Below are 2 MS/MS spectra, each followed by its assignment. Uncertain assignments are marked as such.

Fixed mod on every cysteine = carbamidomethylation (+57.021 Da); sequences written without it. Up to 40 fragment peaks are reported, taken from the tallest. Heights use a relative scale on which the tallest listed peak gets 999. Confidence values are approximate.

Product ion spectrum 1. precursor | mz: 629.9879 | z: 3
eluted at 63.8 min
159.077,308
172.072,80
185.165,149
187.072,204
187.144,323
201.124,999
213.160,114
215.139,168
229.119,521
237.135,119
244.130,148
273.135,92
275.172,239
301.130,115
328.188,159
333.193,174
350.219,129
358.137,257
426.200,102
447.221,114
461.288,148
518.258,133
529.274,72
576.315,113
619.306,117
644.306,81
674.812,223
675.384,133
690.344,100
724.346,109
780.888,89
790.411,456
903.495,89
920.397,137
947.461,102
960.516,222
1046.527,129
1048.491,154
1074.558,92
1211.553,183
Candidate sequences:
#1 DLVIVHYKDDATAGN(+0.98)GAK, probability 98%
Theoretical neutral mass: 1886.9374 Da | Matched intensity: 63% | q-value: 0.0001 | Protein match: Phosphoribosylaminoimidazole-succinocarboxamide synthase (purC, Q8REV1) | Position in protein: 22-39
Peak labels:
159.077,308 int(DA-CO)
172.072,80 unknown
185.165,149 int(LV-CO)
187.072,204 int(DA)
187.144,323 unknown
201.124,999 a2
213.160,114 int(LV)
215.139,168 unknown
229.119,521 b2
237.135,119 int(VH)
244.130,148 int(KD)
273.135,92 int(HY-CO)
275.172,239 y3
301.130,115 int(HY)
328.188,159 b3
333.193,174 unknown
350.219,129 int(IVH)
358.137,257 unknown
426.200,102 unknown
447.221,114 y5
461.288,148 unknown
518.258,133 y6
529.274,72 unknown
576.315,113 unknown
619.306,117 y7
644.306,81 unknown
674.812,223 y13^2
675.384,133 unknown
690.344,100 y8
724.346,109 y14^2
780.888,89 y15^2
790.411,456 unknown
903.495,89 unknown
920.397,137 y10
947.461,102 unknown
960.516,222 unknown
1046.527,129 unknown
1048.491,154 y11
1074.558,92 unknown
1211.553,183 y12

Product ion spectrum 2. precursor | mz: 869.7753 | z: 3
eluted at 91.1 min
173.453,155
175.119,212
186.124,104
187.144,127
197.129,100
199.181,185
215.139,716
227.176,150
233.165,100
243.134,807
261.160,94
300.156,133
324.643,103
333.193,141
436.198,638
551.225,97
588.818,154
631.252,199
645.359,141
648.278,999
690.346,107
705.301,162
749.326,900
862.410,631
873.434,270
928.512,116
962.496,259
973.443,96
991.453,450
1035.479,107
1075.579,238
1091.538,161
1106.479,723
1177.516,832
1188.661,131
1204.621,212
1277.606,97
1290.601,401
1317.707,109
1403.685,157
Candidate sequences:
#1 IEFGKN(+0.98)SKGEILLADEITPDTCR, probability 65%
#2 other, probability 35%
Peak labels:
173.453,155 unknown
175.119,212 y1
186.124,104 int(GK)
187.144,127 unknown
197.129,100 unknown
199.181,185 int(IL-CO)
215.139,716 a2
227.176,150 int(IL)
233.165,100 unknown
243.134,807 b2
261.160,94 unknown
300.156,133 int(GEI)
324.643,103 y5^2
333.193,141 int(FGK)
436.198,638 y3
551.225,97 y4
588.818,154 unknown
631.252,199 y5-NH3
645.359,141 unknown
648.278,999 y5
690.346,107 b6
705.301,162 unknown
749.326,900 y6
862.410,631 y7
873.434,270 unknown
928.512,116 unknown
962.496,259 b9
973.443,96 y8-H2O
991.453,450 y8
1035.479,107 unknown
1075.579,238 unknown
1091.538,161 b10
1106.479,723 y9
1177.516,832 y10
1188.661,131 unknown
1204.621,212 b11
1277.606,97 unknown
1290.601,401 y11
1317.707,109 b12
1403.685,157 y12

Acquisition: The sample material stems from Fusobacterium nucleatum subsp. nucleatum ATCC 23726. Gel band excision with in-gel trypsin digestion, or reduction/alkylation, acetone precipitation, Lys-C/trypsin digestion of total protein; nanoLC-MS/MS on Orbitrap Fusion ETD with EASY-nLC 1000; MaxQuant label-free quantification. Sample conditions: strain: ATCC 23726; material: cells; genome: NZ_CP028109.1. Digestion: trypsin. Instrument: Orbitrap Fusion (fragmentation by HCD).